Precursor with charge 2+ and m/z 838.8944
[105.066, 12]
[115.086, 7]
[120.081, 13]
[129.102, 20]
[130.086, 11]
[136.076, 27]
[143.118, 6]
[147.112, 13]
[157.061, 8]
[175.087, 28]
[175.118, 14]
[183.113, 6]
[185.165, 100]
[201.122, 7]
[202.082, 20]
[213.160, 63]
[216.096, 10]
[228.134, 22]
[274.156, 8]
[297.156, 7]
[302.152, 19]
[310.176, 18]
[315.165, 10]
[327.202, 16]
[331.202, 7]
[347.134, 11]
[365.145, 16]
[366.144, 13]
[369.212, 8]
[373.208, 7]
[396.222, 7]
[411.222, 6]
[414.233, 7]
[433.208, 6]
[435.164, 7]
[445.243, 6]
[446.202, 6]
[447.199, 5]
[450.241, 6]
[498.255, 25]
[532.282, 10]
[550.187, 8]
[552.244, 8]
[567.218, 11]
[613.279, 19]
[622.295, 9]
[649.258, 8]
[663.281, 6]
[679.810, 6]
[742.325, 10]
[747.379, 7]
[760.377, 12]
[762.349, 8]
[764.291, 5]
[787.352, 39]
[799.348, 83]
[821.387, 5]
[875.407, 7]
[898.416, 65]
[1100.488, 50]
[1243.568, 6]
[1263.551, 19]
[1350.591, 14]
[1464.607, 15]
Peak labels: y1 +K at 147.112; y2 +Y at 310.176; y3 +T at 411.222; y4 +S at 498.255; y5 +D at 613.279; y6 +E at 742.325; y7 +G at 799.348; y8 +V at 898.416; y9 +W[Oxidation] at 1100.488; y10 +Y at 1263.551; y11 +S at 1350.591; b2 +VL at 213.160; b3 +N at 327.202; b4 +S at 414.233; y1-H2O at 129.102; y1-NH3 at 130.086; b4-H2O at 396.222; b6-NH3 at 762.349; a2 at 185.165; internal NS at 202.082; internal LN at 228.134; internal W[Oxidation]V-CO at 274.156; internal LNS-H2O at 297.156; internal W[Oxidation]V at 302.152; internal LNS at 315.165; internal NSY-H2O at 347.134; internal NSY at 365.145; internal YW[Oxidation] at 366.144; internal SYW[Oxidation]V at 552.244; internal NSYW[Oxidation] at 567.218; imm Y at 136.076
Potential peptides:
1. VLNSYW[Oxidation]VGEDSTYK | 0.90
Molecular formula: C76H109N17O26 | Precursor mass error: +0.8 ppm | Share of listed intensity explained: 70% | Bonds covered: 12 of 13 | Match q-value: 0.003 | Protein: Large ribosomal subunit protein eL15 (RPL15, P61313) | Protein positions: 115-128 | Organism: Homo sapiens | Residues the ladder does not order: V1-L2

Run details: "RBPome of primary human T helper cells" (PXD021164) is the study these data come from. Species of origin: Homo sapiens. Sample conditions: material: CD4+ T helper cells (TH0 culture); treatment: UV crosslinking; extract: oligo-dT RNA interactome capture eluate, RNase treated. Protease for the digest: trypsin. Precursors were fragmented using HCD; instrument: Q Exactive HF.